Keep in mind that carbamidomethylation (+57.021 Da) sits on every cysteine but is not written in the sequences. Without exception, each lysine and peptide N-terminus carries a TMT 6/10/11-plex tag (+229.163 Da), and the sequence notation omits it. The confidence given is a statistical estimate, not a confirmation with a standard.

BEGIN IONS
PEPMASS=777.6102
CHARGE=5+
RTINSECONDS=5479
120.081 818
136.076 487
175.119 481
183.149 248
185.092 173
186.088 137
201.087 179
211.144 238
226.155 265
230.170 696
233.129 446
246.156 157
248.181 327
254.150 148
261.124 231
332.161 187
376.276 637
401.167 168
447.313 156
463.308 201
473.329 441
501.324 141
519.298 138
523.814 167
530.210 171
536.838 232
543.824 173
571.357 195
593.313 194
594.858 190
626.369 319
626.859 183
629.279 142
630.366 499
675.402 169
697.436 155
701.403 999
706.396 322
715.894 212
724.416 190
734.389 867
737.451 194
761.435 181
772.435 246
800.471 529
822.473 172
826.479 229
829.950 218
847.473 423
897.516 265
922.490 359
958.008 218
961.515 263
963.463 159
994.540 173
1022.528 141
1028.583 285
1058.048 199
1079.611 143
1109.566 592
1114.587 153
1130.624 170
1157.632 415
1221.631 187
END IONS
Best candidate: VTAEAVLDPSTDEVLAEAGQDINEDLANRIEK [0.90]
Modifications: only the fixed ones | Elemental formula: C160[13C]8H277N41[15N]2O61 | Error: +1.1 ppm | Matched intensity: 36% | Cleavages seen: 15 of 31 | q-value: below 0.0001 | Neutral mass: 3883.015 Da
Annotation:
376.276,y1 +K
536.838,y7++
715.894,y10++ +NED
772.435,y11++ +I
829.950,y12++ +D
922.490,y14++ +GQ
958.008,y15++ +A
1022.528,y16++ +E
1058.048,y17++ +A
1114.587,y18++ +L
501.324,b3 +VTA
630.366,b4 +E
701.403,b5 +A
800.471,b6 +V
1028.583,b8 +LD
473.329,a3
401.167,internal-DPST
530.210,internal-PSTDE
629.279,internal-PSTDEV
230.170,intact tag
Apparently also in the isolation window: TSTSQLFDPYAEALM[Oxidation]AIAR/3 at m/z 777.40, with y1 175.119, y2 246.156, b3 519.298, b5 734.389, y7 761.435, b6 847.473, y9 961.515, b7 994.540, b8 1109.566, y11 1221.631

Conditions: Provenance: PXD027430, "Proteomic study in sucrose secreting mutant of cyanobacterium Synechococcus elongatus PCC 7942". Species: Synechococcus elongatus PCC 7942 = FACHB-805. Recorded for this sample: strain: PCC 7942. The digestion used trypsin. The spectra were recorded on Q Exactive HF.